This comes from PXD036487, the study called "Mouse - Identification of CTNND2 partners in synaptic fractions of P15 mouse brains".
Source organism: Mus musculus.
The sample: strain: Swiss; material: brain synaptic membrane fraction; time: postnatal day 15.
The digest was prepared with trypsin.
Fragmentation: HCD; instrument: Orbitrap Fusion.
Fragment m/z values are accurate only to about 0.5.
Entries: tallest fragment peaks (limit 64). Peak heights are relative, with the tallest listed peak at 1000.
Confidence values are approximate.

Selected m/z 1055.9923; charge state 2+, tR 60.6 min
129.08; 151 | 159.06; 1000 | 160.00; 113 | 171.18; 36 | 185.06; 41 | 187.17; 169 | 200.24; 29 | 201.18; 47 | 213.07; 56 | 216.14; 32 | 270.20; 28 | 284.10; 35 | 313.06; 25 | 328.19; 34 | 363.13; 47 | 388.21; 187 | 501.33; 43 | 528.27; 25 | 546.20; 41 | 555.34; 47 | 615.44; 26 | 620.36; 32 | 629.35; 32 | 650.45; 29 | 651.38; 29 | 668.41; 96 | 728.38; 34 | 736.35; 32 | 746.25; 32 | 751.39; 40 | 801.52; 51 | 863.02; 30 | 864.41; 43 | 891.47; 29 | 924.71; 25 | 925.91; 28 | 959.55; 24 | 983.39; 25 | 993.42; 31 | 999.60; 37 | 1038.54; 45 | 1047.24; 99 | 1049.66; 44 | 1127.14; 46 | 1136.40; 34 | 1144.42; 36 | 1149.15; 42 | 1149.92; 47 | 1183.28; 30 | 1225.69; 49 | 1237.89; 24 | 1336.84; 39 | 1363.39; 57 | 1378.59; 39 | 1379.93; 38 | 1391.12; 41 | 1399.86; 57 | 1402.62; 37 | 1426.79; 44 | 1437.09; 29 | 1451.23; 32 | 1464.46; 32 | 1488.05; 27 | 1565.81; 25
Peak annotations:
* 129.08 = y1-H2O
* 216.14 = a2
* 313.06 = b3-H2O
* 363.13 = y3
* 528.27 = b5-H2O
* 546.20 = b5
* 620.36 = y5
* 629.35 = b6-H2O
* 751.39 = y6
* 864.41 = y7
* 993.42 = y8
* 1047.24 = precursor-H2O(2+)
* 1336.84 = y11
* 1565.81 = y13
Hits: {"[+42.0106]-SNSNTTQETLEIMKESEK": "probable, 90%"}
Mods: acetylation on the N-terminus; Elemental formula: C85H143N23O37S; Calculated mass: 2109.9736 Da; Precursor mass error: -1.7 ppm; Intensity explained: 17%; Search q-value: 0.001; Species: Mus musculus; Order not fixed by the main ion series: S1-T5, T6-Q7, E8-L10, K14-E15, S16-K18